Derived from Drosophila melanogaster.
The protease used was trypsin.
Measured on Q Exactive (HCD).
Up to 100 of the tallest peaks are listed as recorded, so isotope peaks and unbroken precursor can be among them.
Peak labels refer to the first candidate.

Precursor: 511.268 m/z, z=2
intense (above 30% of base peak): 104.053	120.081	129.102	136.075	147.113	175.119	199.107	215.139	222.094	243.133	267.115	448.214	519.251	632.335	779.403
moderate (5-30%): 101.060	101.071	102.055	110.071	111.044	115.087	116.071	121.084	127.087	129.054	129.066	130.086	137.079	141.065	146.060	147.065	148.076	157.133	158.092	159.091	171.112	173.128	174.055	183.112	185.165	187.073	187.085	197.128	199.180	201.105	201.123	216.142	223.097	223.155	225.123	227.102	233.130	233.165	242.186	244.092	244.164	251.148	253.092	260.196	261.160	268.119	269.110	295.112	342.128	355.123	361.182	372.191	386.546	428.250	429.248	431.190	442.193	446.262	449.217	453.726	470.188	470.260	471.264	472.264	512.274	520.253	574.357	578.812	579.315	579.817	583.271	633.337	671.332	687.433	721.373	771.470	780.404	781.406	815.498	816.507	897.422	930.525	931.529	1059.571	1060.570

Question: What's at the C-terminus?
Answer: That is arginine (R).

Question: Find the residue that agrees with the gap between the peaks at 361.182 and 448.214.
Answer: A gap of 87.032 fits serine (S), residue mass 87.032.

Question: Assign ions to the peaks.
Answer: [(175.12, "y(1) +R"), (361.18, "y(3) +GE"), (448.21, "y(4) +S"), (519.25, "y(5) +A"), (632.34, "y(6) +L"), (779.40, "y(7) +F"), (243.13, "b(2) +EL"), (158.09, "y(1)-NH3"), (431.19, "y(4)-NH3"), (225.12, "b(2)-H2O"), (372.19, "b(3)-H2O"), (102.06, "a(1)"), (215.14, "a(2)"), (120.08, "immonium F"), (121.08, "immonium F iso1"), (216.14, "a(2) iso1"), (449.22, "y(4) iso1"), (520.25, "y(5) iso1"), (633.34, "y(6) iso1"), (780.40, "y(7) iso1"), (781.41, "y(7) iso2")]

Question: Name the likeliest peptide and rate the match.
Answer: ELFLASGER (99%)

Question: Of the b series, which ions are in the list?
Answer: b2.

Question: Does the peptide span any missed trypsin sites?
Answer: Zero missed sites.

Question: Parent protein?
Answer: Exocyst complex component 1 (Sec3, Q9VVG4), residues 17 to 25.